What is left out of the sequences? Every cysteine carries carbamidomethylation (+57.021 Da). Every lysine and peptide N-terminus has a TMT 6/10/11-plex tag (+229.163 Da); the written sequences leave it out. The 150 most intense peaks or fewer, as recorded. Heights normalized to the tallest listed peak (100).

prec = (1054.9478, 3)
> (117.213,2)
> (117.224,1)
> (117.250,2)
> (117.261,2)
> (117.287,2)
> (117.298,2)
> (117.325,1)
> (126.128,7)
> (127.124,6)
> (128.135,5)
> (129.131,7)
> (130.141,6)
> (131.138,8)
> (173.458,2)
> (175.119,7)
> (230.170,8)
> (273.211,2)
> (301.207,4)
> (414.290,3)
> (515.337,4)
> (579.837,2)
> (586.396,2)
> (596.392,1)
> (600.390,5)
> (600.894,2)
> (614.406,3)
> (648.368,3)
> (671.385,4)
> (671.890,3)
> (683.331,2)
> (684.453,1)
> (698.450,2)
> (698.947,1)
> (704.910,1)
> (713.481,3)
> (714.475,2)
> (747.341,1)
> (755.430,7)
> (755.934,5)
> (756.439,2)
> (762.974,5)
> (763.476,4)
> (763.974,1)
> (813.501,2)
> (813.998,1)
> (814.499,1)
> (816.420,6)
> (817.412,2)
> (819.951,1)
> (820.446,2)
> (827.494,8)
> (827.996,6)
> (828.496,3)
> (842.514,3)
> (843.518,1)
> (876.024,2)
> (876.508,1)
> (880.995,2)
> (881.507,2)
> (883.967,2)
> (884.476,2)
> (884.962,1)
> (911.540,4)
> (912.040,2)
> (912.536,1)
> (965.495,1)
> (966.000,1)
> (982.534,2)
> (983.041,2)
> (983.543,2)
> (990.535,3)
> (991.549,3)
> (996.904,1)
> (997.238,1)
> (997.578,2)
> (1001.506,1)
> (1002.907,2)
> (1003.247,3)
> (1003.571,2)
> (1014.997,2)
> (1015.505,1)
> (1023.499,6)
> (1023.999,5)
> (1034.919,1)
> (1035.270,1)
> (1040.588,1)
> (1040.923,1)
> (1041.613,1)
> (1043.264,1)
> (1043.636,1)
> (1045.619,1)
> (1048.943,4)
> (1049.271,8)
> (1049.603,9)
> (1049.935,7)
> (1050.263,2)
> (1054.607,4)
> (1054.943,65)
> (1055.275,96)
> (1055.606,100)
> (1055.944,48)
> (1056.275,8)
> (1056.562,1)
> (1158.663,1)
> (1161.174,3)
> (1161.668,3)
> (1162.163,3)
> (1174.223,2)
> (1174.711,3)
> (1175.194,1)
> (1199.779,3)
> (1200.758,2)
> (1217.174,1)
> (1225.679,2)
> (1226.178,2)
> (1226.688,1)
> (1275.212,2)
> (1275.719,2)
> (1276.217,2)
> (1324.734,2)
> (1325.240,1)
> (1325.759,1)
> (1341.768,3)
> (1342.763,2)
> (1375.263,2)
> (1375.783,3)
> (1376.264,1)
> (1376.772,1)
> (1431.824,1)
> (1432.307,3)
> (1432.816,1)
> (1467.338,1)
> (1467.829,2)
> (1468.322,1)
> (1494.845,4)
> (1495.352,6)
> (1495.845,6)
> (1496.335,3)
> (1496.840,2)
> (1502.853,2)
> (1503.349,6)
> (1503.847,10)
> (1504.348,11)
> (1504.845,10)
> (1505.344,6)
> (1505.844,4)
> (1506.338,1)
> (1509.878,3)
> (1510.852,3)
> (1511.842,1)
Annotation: 175.119 -> y1 +R, 816.420 -> y8, 1341.768 -> y11 +PAK, 671.385 -> y11²⁺, 1509.878 -> y13 +PA, 755.430 -> y13²⁺, 819.951 -> y14²⁺ +E, 982.534 -> y17²⁺ +PVE, 1161.174 -> y18²⁺ +K, 1225.679 -> y19²⁺ +E, 1275.212 -> y20²⁺ +V, 1324.734 -> y21²⁺ +V, 1375.263 -> y22²⁺ +T, 1431.824 -> y23²⁺ +L, 301.207 -> b1 +A, 414.290 -> b2 +L, 515.337 -> b3 +T, 614.406 -> b4 +V, 713.481 -> b5 +V, 842.514 -> b6 +E, 1199.779 -> b7 +K, 600.390 -> b7²⁺, 698.450 -> b9²⁺ +PV, 762.974 -> b10²⁺ +E, 827.494 -> b11²⁺ +E, 876.024 -> b12²⁺ +P, 911.540 -> b13²⁺ +A, 1174.223 -> b16²⁺ +PAK, 1494.845 -> b23²⁺, 1217.174 -> y19-NH3²⁺, 596.392 -> b4-H2O, 273.211 -> a1, 1048.943 -> precursor-H2O³⁺, 1054.943 -> precursor³⁺, 230.170 -> intact tag, 126.128 -> reporter ion, 127.124 -> reporter ion, 128.135 -> reporter ion, 129.131 -> reporter ion, 130.141 -> reporter ion, 131.138 -> reporter ion, 600.894 -> b7²⁺ isotope, 671.890 -> y11²⁺ isotope, 698.947 -> b9²⁺ isotope, 755.934 -> y13²⁺ isotope, 756.439 -> y13²⁺ 2nd isotope, 763.476 -> b10²⁺ isotope, 763.974 -> b10²⁺ 2nd isotope, 820.446 -> y14²⁺ isotope, 827.996 -> b11²⁺ isotope, 828.496 -> b11²⁺ 2nd isotope, 843.518 -> b6 isotope, 912.040 -> b13²⁺ isotope, 912.536 -> b13²⁺ 2nd isotope, 983.041 -> y17²⁺ isotope, 983.543 -> y17²⁺ 2nd isotope, 1049.271 -> precursor-H2O³⁺ isotope, 1049.603 -> precursor-H2O³⁺ 2nd isotope, 1049.935 -> precursor-H2O³⁺ 3rd isotope, 1055.275 -> precursor³⁺ isotope, 1055.606 -> precursor³⁺ 2nd isotope, 1055.944 -> precursor³⁺ 3rd isotope, 1161.668 -> y18²⁺ isotope, 1162.163 -> y18²⁺ 2nd isotope, 1226.178 -> y19²⁺ isotope, 1226.688 -> y19²⁺ 2nd isotope, 1275.719 -> y20²⁺ isotope, 1276.217 -> y20²⁺ 2nd isotope, 1325.240 -> y21²⁺ isotope, 1342.763 -> y11 isotope, 1495.352 -> b23²⁺ isotope, 1495.845 -> b23²⁺ 2nd isotope, 1496.335 -> b23²⁺ 3rd isotope
Shortlist:
#1 ALTVVEKPVEEPAPAKPASASLDR [secure, 99%]
Chemical formula: C133[13C]12H243N32[15N]3O42
Error: -1.7 ppm
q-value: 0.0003

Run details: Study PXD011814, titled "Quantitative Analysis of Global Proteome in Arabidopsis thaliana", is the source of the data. Biological source: Arabidopsis thaliana. The sample: material: seedling. enzyme=trypsin. Fragmentation: HCD; instrument: Q Exactive.